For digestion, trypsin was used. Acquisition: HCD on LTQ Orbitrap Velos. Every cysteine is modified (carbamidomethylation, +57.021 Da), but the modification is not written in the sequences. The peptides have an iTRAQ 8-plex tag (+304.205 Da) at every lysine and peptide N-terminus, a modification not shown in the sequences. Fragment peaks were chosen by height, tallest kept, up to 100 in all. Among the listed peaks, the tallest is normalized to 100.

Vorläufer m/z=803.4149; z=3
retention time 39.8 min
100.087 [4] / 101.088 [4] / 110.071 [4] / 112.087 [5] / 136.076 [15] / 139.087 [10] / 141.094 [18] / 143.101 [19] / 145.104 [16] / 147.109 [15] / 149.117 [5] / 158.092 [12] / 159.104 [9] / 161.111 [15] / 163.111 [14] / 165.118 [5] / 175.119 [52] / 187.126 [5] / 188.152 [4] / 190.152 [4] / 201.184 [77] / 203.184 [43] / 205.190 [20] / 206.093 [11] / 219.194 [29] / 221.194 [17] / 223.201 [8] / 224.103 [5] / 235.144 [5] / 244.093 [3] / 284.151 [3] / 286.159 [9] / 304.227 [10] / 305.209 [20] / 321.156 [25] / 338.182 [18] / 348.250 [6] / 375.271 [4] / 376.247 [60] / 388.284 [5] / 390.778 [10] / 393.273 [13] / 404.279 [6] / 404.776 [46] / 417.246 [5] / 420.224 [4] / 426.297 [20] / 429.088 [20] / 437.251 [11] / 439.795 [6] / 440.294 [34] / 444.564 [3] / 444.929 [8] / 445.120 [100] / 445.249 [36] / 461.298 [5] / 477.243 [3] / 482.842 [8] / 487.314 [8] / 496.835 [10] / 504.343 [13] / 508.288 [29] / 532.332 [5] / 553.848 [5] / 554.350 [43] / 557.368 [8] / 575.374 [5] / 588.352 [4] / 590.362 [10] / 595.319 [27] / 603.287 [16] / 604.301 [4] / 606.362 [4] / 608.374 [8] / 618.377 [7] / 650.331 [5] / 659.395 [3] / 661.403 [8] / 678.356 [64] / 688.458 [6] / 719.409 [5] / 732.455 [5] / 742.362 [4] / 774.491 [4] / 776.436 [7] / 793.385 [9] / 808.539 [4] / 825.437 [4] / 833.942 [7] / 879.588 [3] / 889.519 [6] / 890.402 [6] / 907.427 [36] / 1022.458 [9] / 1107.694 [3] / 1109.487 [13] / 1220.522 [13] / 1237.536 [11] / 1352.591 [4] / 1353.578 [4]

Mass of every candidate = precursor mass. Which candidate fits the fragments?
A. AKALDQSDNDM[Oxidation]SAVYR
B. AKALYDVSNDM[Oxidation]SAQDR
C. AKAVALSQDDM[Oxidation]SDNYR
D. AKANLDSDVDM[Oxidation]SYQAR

Best fit: A

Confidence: 99%
Peak labels:
mz,ion
112.087,imm. R-NH3
136.076,imm. Y
158.092,y1-NH3
175.119,y1
305.209,cleaved tag
321.156,y2-NH3
338.182,y2
348.250,a1
376.247,b1
404.776,b2(2+)
420.224,y3-NH3
437.251,y3
440.294,b3(2+)
496.835,b4(2+)
508.288,y4
554.350,b5(2+)
595.319,y5
618.377,b6(2+)
678.356,y6-CH4SO
719.409,b8(2+)
732.455,KALD internal
742.362,y6
776.436,b9(2+)
793.385,y7-CH4SO
808.539,b2
825.437,b10-NH3(2+)
833.942,b10(2+)
879.588,b3
907.427,y8-CH4SO
1022.458,y9-CH4SO
1107.694,b5
1109.487,y10-CH4SO
1237.536,y11-CH4SO